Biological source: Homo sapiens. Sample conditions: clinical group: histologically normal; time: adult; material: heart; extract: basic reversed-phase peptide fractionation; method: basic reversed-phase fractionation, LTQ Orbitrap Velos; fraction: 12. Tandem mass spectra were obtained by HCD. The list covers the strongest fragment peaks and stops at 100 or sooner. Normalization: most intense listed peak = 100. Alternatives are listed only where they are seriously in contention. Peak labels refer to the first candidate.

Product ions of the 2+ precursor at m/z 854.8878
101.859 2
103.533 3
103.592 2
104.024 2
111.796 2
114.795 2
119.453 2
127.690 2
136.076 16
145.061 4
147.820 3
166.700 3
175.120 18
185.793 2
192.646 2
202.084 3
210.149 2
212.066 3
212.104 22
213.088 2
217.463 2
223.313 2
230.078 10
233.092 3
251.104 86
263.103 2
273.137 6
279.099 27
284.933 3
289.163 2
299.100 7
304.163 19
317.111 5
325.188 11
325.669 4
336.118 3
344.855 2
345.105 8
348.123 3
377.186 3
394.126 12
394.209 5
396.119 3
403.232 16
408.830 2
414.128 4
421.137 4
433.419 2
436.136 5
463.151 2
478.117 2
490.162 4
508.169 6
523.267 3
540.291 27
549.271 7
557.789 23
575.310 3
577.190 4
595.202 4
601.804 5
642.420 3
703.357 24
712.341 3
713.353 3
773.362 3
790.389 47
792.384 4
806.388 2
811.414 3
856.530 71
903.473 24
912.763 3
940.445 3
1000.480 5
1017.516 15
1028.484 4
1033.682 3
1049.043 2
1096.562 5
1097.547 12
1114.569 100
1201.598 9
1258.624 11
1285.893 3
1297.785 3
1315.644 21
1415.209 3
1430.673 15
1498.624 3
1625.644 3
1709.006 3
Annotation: 175.120 -> y1 | 304.163 -> y2 | 403.232 -> y3 | 540.291 -> y4 | 703.357 -> y5 | 790.389 -> y6 | 903.473 -> y7 | 1017.516 -> y8 | 1114.569 -> y9 | 557.789 -> y9 2+ | 1201.598 -> y10 | 1258.624 -> y11 | 1315.644 -> y12 | 1430.673 -> y13 | 279.099 -> b2 | 394.126 -> b3 | 508.169 -> b5 | 595.202 -> b6 | 523.267 -> y4-NH3 | 773.362 -> y6-NH3 | 1000.480 -> y8-NH3 | 1096.562 -> y9-H2O | 1097.547 -> y9-NH3 | 549.271 -> y9-NH3 2+ | 490.162 -> b5-H2O | 577.190 -> b6-H2O | 251.104 -> a2 | 145.061 -> internal GS | 202.084 -> internal GGS | 212.104 -> internal PN | 230.078 -> internal DGG | 317.111 -> internal DGGS | 325.188 -> internal PNL | 336.118 -> internal YDG | 712.341 -> internal PNLSYH | 136.076 -> imm. Y
Assignment: DYDGGSPNLSYHVER - 99%
Molecular formula: C73H105N21O27 | Monoisotopic mass: 1707.7489 Da | Precursor mass error: +7.1 ppm | Backbone bonds with an ion: 13 of 14 | Protein: Titin (TTN, Q8WZ42) | Observed mass: 1707.761 Da | Residues whose order the peaks leave open: D1-Y2